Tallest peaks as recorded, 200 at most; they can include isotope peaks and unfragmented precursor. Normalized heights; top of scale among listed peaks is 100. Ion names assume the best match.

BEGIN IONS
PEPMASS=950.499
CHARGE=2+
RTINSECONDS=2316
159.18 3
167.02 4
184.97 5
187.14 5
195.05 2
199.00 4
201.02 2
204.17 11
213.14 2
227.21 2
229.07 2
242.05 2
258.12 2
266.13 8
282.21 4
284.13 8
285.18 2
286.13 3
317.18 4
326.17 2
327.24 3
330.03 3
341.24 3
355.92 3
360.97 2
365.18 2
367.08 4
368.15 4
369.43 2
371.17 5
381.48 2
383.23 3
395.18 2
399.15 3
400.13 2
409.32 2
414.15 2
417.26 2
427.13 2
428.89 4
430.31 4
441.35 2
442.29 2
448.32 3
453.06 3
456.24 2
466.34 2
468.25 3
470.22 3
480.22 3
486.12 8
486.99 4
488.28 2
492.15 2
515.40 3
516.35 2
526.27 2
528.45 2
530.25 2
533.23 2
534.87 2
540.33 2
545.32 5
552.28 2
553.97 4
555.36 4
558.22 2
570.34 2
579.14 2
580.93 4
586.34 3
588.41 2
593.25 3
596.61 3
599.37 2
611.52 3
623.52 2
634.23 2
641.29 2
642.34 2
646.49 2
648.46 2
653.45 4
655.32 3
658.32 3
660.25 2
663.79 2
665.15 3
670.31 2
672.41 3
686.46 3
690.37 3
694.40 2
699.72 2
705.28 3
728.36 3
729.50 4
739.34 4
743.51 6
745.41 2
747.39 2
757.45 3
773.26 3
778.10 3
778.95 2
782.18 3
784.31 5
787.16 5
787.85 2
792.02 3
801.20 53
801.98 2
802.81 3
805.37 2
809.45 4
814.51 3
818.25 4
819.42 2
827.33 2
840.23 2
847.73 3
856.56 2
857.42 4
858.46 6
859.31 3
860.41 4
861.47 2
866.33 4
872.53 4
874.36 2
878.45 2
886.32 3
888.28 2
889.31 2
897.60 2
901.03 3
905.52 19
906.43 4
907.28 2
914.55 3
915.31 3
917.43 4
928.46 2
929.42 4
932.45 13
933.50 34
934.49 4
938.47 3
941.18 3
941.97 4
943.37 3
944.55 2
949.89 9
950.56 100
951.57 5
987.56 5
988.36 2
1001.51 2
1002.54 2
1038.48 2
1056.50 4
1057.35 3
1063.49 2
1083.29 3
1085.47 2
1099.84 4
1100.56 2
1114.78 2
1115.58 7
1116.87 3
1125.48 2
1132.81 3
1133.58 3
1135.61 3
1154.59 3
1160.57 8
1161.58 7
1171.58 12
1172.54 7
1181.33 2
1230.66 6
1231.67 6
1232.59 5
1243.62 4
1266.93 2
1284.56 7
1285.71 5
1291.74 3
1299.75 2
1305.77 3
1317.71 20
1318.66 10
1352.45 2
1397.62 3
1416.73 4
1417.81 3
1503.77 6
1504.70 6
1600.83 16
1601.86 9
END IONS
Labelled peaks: 204.17 [y2], 317.18 [y3], 430.31 [y4], 545.32 [y5], 729.50 [y7], 858.46 [y8], 987.56 [y9], 1115.58 [y10], 1230.66 [y11], 1317.71 [y12], 1416.73 [y13], 1503.77 [y14], 1600.83 [y15], 801.20 [y15++], 857.42 [y16++], 187.14 [b2], 670.31 [b7], 1171.58 [b11], 743.51 [y14-H2O++], 282.21 [b3-H2O], 466.34 [b5-H2O], 1154.59 [b11-NH3], 159.18 [a2], 555.36 [a6], 757.45 [a8], 859.31 [y8 isotope], 988.36 [y9 isotope], 1172.54 [b11 isotope], 1318.66 [y12 isotope], 1417.81 [y13 isotope], 1504.70 [y14 isotope], 1601.86 [y15 isotope]
Top candidate: VSIPSVSDQEEALDLIGK 99%
Modifications: none
Calculated mass: 1898.9837 Da
Matched intensity: 26%

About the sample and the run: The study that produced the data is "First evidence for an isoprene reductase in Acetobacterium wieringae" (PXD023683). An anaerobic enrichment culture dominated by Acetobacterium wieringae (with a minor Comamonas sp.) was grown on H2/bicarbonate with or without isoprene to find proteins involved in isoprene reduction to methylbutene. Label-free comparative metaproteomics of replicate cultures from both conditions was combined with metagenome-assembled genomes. Experimental condition: organism: enrichment culture (Acetobacterium wieringae and Comamonas sp.); material: cells; medium: H2/bicarbonate minimal medium; treatment: no isoprene; time: 10 days. For digestion, trypsin was used. The instrument was Orbitrap Fusion Lumos, and the fragmentation method was HCD. Fragment tolerance: 0.5 m/z.